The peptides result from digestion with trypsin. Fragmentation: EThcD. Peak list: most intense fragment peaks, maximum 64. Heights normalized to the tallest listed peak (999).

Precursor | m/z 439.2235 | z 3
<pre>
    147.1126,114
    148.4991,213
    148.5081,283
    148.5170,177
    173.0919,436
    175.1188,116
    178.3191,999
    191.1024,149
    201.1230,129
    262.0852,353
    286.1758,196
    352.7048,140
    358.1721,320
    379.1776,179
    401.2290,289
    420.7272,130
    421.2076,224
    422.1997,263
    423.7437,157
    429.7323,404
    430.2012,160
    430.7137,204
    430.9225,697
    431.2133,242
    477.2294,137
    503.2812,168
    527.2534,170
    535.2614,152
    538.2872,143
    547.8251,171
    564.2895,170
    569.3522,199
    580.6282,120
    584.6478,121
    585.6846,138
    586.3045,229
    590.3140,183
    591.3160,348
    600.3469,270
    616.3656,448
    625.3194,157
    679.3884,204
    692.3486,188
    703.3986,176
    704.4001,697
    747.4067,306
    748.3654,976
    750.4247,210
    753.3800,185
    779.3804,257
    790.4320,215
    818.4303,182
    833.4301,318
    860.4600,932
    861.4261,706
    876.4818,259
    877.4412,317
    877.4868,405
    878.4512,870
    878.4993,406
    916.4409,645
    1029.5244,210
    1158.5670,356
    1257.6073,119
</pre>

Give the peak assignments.
175.1188	y1 +R
535.2614	y8^2
564.2895	z4
692.3486	z5 +Q
779.3804	z6 +S
527.2534	z8^2 +HH
401.2290	c3 +VFH
538.2872	c4 +H
625.3194	c5 +S
753.3800	c6 +Q
916.4409	c7 +Y
1029.5244	c8 +L
1158.5670	c9 +E

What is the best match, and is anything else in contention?
VFHHSQYLER (firm)
Probably mixed in: TAILSNEK, 2+, precursor 438.25. Ions: y1 147.1126, b2 173.0919, b3 286.1758, y4 477.2294, y5 590.3140, y6 703.3986